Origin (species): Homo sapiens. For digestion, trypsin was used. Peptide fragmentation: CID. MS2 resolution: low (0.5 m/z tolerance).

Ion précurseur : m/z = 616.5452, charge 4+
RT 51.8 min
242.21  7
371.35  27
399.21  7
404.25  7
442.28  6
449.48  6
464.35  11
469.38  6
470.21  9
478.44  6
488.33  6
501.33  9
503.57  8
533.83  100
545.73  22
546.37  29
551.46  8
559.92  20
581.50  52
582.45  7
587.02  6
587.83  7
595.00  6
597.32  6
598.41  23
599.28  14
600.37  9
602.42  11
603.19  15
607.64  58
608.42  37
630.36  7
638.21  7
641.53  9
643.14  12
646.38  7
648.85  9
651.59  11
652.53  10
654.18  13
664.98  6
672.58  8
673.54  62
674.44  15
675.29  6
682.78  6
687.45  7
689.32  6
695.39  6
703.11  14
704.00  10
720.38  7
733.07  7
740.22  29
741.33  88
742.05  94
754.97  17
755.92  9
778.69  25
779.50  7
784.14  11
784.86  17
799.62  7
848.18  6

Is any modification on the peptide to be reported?
Modifications to report: none.

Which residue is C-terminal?
The residue is arginine (R).

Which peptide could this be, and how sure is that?
1) LQDFHQWYLAAYADHADSRR [near certain, 99%]

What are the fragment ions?
- 242.21: b2
- 371.35: y6^2
- 464.35: y8^2
- 545.73: y9^2
- 581.50: y10^2
- 654.18: y16^3
- 673.54: y12^2
- 687.45: b11^2
- 703.11: y17^3
- 741.33: y6
- 754.97: y13^2
- 784.14: y19^3

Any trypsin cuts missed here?
Yes; the enzyme missed 1, after R19.

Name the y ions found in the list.
y6, y8, y9, y10, y12, y13, y16, y17 and y19.

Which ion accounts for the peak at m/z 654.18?
m/z 654.18, ion y16^3, the last 16 residues (HQWYLAAYADHADSRR), charge 3+.

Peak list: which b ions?
b2 and b11.